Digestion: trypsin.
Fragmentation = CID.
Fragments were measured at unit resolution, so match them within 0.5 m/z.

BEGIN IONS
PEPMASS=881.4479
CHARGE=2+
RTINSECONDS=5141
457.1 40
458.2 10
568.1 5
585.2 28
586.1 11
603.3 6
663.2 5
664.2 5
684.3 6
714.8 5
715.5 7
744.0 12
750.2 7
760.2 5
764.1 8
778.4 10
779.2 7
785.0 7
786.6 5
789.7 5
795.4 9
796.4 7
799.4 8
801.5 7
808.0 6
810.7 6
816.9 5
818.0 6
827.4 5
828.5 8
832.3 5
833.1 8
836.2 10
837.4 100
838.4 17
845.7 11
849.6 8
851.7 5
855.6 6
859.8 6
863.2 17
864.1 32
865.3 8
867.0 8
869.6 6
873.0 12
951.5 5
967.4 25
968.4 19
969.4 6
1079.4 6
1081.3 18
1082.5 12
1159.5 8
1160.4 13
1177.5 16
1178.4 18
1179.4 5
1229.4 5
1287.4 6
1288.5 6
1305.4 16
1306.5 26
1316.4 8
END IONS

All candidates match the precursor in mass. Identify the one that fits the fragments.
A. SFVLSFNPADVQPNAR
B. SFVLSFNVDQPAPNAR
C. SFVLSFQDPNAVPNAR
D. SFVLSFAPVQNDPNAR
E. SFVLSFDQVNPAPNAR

The peptide is SFVLSFNPADVQPNAR (A).

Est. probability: 99%
Peak annotations: y4 (457.1), y5 (585.2), y6 (684.3), y7 (799.4), y9 (967.4), y10 (1081.3), y13^2+ (714.8), b7 (795.4), b11 (1177.5), b12 (1305.4), y5-NH3 (568.1), b6-H2O (663.2), b7-NH3 (778.4), b11-H2O (1159.5), b11-NH3 (1160.4), b12-H2O (1287.4), y4 isotope (458.2), y5 isotope (586.1), y9 isotope (968.4), y10 isotope (1082.5)